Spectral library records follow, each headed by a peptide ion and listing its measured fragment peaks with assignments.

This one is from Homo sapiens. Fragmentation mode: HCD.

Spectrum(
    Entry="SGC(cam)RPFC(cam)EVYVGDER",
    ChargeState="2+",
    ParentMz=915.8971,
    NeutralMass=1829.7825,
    peaks={102.055: (11, "Imm-E"), 110.071: 18, 112.087: (49, "Imm-R-NH3"), 116.071: 17, 120.080: (16, "Imm-F"), 129.102: 59, 130.086: 15, 133.043: (74, "Imm-C(cam)"), 136.075: (44, "Imm-Y"), 147.112: 42, 157.108: (18, "y1-H2O"), 158.092: (27, "y1-NH3"), 175.119: (267, "y1"), 201.124: 15, 218.059: (13, "GC(cam) internal"), 232.110: 11, 233.164: 18, 261.158: 33, 269.125: 18, 286.149: (30, "y2-H2O"), 287.136: (43, "y2-NH3"), 300.111: 34, 303.202: 14, 304.161: (999, "y2"), 305.092: (35, "b3"), 414.273: 11, 433.195: (29, "a4"), 444.164: (35, "b4-NH3"), 459.182: (35, "y4-NH3"), 461.191: (130, "b4"), 476.210: (18, "y4"), 503.314: 18, 575.278: (11, "y5"), 667.335: 12, 690.363: 34, 738.336: (47, "y6"), 743.407: 12, 751.435: 13, 786.380: 16, 787.402: 13, 837.404: (51, "y7"), 862.424: 13, 862.952: 13, 863.473: 13, 864.914: 11, 870.389: 49, 895.392: 15, 907.381: (68, "prec-NH3^2"), 966.420: 13, 994.379: (31, "b8"), 995.390: (34, "b8 M+1"), 1093.452: (34, "b9"), 1094.448: (34, "b9 M+1"), 1126.478: (17, "y9"), 1228.513: (15, "a10"), 1256.510: (28, "b10"), 1273.548: (14, "y10"), 1327.585: (32, "a11"), 1355.583: (12, "b11"), 1370.601: (120, "y11"), 1455.655: 15, 1527.632: (329, "b13"), 1656.677: (15, "b14"), 1657.644: 33}
)
Reliability: 0.99

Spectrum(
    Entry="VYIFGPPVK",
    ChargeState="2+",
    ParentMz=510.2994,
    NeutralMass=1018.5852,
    peaks={110.071: 26, 120.081: (135, "Imm-F"), 127.086: (43, "GP-CO internal"), 129.102: (94, "y1-H2O"), 130.086: (50, "y1-NH3"), 136.075: (999, "Imm-Y"), 143.118: 40, 147.112: (73, "y1"), 155.081: (66, "GP internal"), 169.133: (29, "PV-CO internal"), 175.119: 33, 183.149: 21, 187.143: 15, 197.127: (32, "PV internal"), 201.125: 11, 211.143: 18, 212.139: 20, 215.139: 32, 233.165: (70, "IF-CO internal"), 234.123: 16, 235.143: (824, "a2"), 246.180: (20, "y2"), 249.159: (93, "y5^2"), 252.134: (70, "GPP internal"), 261.159: (25, "IF internal"), 263.138: (436, "b2"), 266.185: 19, 277.154: (18, "YI internal"), 294.180: (44, "PPV internal"), 302.149: (24, "FGP internal"), 312.191: 64, 318.180: (28, "IFG internal"), 322.187: 32, 323.207: 58, 343.234: (85, "y3"), 351.203: (52, "GPPV internal"), 376.222: (20, "b3"), 399.201: (19, "FGPP internal"), 422.275: (41, "y4-H2O"), 440.285: (369, "y4"), 460.251: 16, 470.276: 17, 479.294: 21, 497.307: (364, "y5"), 498.317: 91, 611.350: 17, 615.361: 16, 644.375: (473, "y6"), 670.383: 17, 678.349: 19, 757.458: (433, "y7"), 920.521: (107, "y8")}
)
Reliability: 0.99